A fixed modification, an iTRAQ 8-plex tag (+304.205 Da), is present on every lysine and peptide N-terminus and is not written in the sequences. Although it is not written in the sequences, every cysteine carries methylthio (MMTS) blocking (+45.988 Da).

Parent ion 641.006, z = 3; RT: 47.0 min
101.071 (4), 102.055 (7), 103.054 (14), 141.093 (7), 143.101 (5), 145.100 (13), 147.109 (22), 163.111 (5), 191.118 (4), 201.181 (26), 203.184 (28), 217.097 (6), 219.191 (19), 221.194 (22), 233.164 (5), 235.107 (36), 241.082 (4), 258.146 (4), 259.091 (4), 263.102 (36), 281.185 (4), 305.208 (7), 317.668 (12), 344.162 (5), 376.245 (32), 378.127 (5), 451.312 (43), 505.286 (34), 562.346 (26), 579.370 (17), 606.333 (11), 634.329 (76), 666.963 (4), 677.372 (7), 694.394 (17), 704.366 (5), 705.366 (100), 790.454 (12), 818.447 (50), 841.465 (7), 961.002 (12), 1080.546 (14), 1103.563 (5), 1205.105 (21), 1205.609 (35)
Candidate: AEEALFDFDQK
Conf.: 0.99
Modified residues: only the fixed ones
Monoisotopic mass: 1920.0090 Da
Explained intensity: 68%
Bond coverage: 9 of 10
Observed mass: 1919.996 Da
Assignments: Q immonium at 101.071, E immonium at 102.055, internal-FD-CO at 235.107, internal-EE at 259.091, internal-FD at 263.102, whole tag at 305.208, b1 at 376.245, internal-DFD at 378.127, y1 at 451.312, b2 at 505.286, y2-NH3 at 562.346, y2 at 579.370, a3 at 606.333, b3 at 634.329, y3-NH3 at 677.372, y3 at 694.394, b4 at 705.366, a5 at 790.454, b5 at 818.447, y4 at 841.465, prec++ at 961.002, b7 at 1080.546, y6 at 1103.563

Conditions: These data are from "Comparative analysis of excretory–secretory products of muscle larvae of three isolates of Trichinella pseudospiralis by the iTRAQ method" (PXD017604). Species sampled: Trichinella pseudospiralis. ES proteins digested enzymatically, labelled with iTRAQ (113/117 USA, 114/118 AUS, 115/119 RUS), pooled and fractionated; LC-MS/MS on Q Exactive. Sample conditions: material: excretory-secretory products of muscle larvae; time: muscle larva stage; isolates mixed: USA, Australia, Russia (2 channels each). The proteins were cleaved with trypsin. The spectra were recorded on Q Exactive.